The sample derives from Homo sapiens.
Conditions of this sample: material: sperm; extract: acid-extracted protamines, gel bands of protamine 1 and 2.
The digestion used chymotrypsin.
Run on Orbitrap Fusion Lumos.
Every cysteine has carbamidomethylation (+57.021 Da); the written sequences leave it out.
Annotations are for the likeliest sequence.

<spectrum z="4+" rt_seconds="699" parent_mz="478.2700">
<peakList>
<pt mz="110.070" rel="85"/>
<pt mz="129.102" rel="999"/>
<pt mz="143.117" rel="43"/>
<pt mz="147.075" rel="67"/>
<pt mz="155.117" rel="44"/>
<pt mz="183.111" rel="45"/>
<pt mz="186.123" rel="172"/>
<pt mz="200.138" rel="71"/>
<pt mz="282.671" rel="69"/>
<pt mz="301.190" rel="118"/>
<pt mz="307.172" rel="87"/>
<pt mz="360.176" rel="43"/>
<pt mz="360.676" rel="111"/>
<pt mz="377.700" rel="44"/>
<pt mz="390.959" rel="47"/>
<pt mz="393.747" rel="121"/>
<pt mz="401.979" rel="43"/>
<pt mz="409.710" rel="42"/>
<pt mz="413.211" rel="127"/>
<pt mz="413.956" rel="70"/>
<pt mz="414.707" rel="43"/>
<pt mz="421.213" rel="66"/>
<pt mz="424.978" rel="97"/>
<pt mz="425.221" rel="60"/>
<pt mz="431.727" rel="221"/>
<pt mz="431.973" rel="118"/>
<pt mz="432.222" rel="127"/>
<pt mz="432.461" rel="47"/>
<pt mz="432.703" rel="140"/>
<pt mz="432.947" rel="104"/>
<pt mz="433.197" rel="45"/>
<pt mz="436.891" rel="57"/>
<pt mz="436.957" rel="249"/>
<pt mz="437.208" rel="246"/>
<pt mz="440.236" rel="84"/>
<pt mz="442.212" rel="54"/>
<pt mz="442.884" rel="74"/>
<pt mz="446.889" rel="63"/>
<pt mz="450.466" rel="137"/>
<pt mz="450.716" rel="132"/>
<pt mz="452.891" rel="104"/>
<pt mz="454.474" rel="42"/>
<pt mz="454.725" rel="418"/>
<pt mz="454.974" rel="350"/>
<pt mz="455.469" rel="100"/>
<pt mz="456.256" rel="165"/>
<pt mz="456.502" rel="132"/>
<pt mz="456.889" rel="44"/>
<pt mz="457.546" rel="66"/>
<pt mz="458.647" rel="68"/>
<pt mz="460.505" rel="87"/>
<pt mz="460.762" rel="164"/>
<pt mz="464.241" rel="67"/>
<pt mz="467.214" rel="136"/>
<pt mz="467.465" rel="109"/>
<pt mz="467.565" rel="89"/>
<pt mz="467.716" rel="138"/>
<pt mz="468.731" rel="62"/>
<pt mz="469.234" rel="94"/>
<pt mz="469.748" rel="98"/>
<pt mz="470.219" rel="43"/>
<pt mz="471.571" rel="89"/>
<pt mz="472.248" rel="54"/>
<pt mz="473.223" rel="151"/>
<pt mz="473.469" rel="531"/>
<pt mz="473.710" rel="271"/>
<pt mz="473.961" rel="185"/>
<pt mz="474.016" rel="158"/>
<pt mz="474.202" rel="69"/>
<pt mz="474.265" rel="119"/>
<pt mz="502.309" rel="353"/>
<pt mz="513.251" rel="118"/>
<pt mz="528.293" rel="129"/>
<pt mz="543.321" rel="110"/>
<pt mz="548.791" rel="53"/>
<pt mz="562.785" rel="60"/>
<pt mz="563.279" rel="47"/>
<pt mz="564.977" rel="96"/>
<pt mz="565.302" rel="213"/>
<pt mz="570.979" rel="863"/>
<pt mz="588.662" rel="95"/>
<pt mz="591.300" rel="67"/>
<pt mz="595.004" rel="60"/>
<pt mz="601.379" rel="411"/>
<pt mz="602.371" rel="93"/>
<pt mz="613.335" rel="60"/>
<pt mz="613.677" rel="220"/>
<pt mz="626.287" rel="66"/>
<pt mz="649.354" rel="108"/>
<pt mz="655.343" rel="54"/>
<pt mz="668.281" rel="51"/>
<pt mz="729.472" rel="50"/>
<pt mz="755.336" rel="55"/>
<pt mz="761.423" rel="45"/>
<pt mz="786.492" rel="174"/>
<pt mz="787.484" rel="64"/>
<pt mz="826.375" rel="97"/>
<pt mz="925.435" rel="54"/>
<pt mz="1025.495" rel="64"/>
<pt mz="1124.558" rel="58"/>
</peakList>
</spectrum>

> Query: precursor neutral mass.
By the relation M = (m/z − 1.00728) × 4, M is 1909.051 Da.

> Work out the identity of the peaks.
{"147.08": "y1+ +Q", "502.31": "y4+ +ARK", "601.38": "y5+ +V", "301.19": "y5++", "729.47": "y6+ +K", "786.49": "y7+ +G", "393.75": "y7++", "543.32": "y10++ +EAV", "649.35": "y12++ +PD", "570.98": "y15+++ +ERQ", "613.68": "y16+++ +K", "460.51": "y16++++", "200.14": "b2+ +AK", "613.34": "b5+ +ERQ", "307.17": "b5++", "413.21": "b7++ +PD", "1025.50": "b9+ +EA", "513.25": "b9++", "1124.56": "b10+ +V", "562.79": "b10++", "591.30": "b11++ +G", "655.34": "b12++ +K", "588.66": "b16+++", "183.11": "b2-NH3+", "468.73": "b8-H2O++", "474.02": "p-NH3++++", "474.27": "p-NH3++++ iso1"}

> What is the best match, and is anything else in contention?
AKERQPDEAVGKVARKQ
Probability correct: 99%